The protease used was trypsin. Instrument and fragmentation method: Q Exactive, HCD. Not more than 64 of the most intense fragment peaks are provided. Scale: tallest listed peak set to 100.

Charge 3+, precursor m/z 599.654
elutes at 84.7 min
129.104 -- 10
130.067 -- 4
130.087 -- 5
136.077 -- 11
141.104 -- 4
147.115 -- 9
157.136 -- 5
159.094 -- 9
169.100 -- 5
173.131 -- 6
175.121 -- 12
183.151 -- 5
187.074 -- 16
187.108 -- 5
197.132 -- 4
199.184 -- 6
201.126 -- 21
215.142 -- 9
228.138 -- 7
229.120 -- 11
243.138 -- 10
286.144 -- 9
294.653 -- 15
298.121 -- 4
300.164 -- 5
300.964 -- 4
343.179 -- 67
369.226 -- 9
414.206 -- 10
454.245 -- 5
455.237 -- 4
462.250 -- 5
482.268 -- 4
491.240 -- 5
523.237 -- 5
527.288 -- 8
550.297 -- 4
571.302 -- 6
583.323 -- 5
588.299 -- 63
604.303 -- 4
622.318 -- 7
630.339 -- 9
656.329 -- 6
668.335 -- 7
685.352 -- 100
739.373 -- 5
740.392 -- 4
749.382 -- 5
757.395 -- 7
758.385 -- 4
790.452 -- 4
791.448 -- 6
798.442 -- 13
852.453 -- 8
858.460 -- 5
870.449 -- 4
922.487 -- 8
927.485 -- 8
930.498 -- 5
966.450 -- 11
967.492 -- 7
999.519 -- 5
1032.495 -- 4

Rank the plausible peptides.
DAVQLETLELPPGC(cam)VR
Certainty: 0.99

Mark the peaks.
[(175.121, "y1"), (187.074, "b2"), (197.132, "int(TL-H2O)"), (215.142, "int(TL)"), (228.138, "int(VQ)"), (243.138, "int(LE)"), (286.144, "b3"), (294.653, "y5²⁺"), (343.179, "y6²⁺"), (414.206, "b4"), (455.237, "y8-H2O²⁺"), (491.240, "y4"), (527.288, "b5"), (571.302, "y10²⁺"), (588.299, "y5"), (656.329, "b6"), (668.335, "y6-NH3"), (685.352, "y6"), (739.373, "b7-H2O"), (757.395, "b7"), (798.442, "y7"), (852.453, "b8-H2O"), (870.449, "b8"), (927.485, "y8"), (999.519, "b9")]

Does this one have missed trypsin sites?
The peptide contains none.

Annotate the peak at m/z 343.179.
The ion y6²⁺ gives the peak at m/z 343.179; it corresponds to the last 6 residues (PPGCVR), charge 2+.

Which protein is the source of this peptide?
Peptidyl-prolyl cis-trans isomerase FKBP10 (FKBP10, Q96AY3), residues 266 to 281.